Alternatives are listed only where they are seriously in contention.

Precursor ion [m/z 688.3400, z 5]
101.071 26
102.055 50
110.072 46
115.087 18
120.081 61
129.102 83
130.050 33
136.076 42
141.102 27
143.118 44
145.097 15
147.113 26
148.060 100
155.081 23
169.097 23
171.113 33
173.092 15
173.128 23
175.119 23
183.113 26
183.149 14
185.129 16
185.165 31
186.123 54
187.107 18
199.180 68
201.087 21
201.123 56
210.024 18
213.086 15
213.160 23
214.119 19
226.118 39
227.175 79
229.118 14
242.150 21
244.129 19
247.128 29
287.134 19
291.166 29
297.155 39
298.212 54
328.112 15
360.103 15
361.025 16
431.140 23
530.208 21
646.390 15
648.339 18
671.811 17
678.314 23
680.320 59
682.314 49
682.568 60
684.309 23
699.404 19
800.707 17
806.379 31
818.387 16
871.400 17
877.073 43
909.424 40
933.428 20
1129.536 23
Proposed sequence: LLAVAATAPPDAPN[Deamidated]REEVFDERAANFENHSGK
Probability correct: 50%
Other contenders: LLAVAATAPPDAPNREEVFDERAANFENHSGK selected as M+1 5%
The extra dalton could be deamidation or an isotope peak.
Neutral mass: 3436.664 Da
Assignments for the leading candidate: 129.10 is y1-H2O | 227.18 is b2 | 199.18 is a2 | 120.08 is F immonium | 680.32 is y12^2 | 298.21 is b3 | 186.12 is y2-H2O | 102.06 is E immonium | 110.07 is H immonium | 226.12 is internal AAT-H2O | 291.17 is y3 | 147.11 is y1 | 242.15 is internal AVA | 933.43 is y25^3 | 244.13 is internal AAT | 187.11 is y2-NH3 | 671.81 is y12-NH3^2

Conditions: Derived from Homo sapiens. The proteins had been digested by trypsin. Ions fragmented via HCD.